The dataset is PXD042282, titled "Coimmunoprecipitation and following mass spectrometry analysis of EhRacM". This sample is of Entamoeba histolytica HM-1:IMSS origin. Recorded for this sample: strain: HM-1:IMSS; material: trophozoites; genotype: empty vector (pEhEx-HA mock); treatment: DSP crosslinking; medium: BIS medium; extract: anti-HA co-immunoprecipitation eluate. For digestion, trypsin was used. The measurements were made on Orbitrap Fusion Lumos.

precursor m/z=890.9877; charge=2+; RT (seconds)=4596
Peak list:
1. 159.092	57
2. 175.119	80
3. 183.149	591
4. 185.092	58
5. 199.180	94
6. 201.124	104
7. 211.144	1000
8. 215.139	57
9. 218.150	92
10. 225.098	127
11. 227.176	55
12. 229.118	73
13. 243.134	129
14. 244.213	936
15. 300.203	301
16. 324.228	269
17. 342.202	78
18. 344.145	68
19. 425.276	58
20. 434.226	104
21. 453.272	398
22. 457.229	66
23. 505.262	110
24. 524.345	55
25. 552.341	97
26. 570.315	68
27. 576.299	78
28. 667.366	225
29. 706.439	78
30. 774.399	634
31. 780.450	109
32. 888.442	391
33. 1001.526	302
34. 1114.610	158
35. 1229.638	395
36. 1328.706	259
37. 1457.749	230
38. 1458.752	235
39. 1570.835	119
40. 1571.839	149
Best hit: PLIEVDLLNPTAASEAK 0.99
Bonds covered: 12 of 16; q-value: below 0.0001; Precursor neutral mass: 1779.961 Da; Order taken from the database: P1-L2, P10-T11, S14-E15, A16-K17
Ions assigned: 183.15: a2; 199.18: int(LI-CO); 201.12: y2-NH3; 211.14: b2; 215.14: int(IE-CO); 218.15: y2; 227.18: int(LI); 229.12: int(EV); 243.13: int(IE); 324.23: b3; 342.20: int(IEV); 344.15: int(EVD); 425.28: a4; 434.23: y4; 453.27: b4; 457.23: int(IEVD); 505.26: y5; 524.35: a5; 552.34: b5; 576.30: y6; 667.37: b6; 774.40: y8; 780.45: b7; 888.44: y9; 1001.53: y10; 1114.61: y11; 1229.64: y12; 1328.71: y13; 1457.75: y14; 1458.75: y14 isotope; 1570.84: y15; 1571.84: y15 isotope